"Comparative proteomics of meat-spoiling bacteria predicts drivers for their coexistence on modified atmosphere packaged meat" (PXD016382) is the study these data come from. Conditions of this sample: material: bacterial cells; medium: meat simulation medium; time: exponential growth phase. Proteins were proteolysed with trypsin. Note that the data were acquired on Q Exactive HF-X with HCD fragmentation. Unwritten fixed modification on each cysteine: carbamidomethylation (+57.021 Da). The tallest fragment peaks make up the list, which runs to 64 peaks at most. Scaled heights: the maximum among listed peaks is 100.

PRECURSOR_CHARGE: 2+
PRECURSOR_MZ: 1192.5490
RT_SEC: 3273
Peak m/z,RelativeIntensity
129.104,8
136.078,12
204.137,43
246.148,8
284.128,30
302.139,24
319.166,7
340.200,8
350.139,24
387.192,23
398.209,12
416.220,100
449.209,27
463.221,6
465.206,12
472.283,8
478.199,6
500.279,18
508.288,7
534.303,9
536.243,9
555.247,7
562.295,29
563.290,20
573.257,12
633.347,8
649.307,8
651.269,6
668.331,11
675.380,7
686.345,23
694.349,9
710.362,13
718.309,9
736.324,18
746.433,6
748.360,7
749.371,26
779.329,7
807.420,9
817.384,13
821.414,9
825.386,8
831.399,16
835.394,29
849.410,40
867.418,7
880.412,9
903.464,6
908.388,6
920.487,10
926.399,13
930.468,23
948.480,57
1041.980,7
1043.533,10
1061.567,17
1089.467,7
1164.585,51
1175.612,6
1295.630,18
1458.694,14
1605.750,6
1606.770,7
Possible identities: {"DSVYADQFYMPNKDFFPDGK": 0.99}
PTMs: none
Elemental formula: C110H150N24O34S
Calculated monoisotopic mass: 2383.0467 Da
Error: +15.4 ppm
Matched intensity: 52%
Precursor neutral mass: 2383.083 Da
Stretches of unproven order: D1-V3, P11-K13, G19-K20
What each peak is:
  204.14 y2
  319.17 y3
  416.22 y4
  563.29 y5
  710.36 y6
  825.39 y7
  1164.59 y10
  1295.63 y11
  1458.69 y12
  1605.75 y13
  867.42 y14(2+)
  1041.98 y17(2+)
  302.14 b3
  465.21 b4
  536.24 b5
  651.27 b6
  779.33 b7
  926.40 b8
  1089.47 b9
  129.10 y1-18
  398.21 y4-18
  284.13 b3-18
  908.39 b8-18
  340.20 int. PNK
  350.14 int. YAD
  449.21 int. VYAD
  478.20 int. YADQ
  749.37 int. PNKDFF
  136.08 imm Y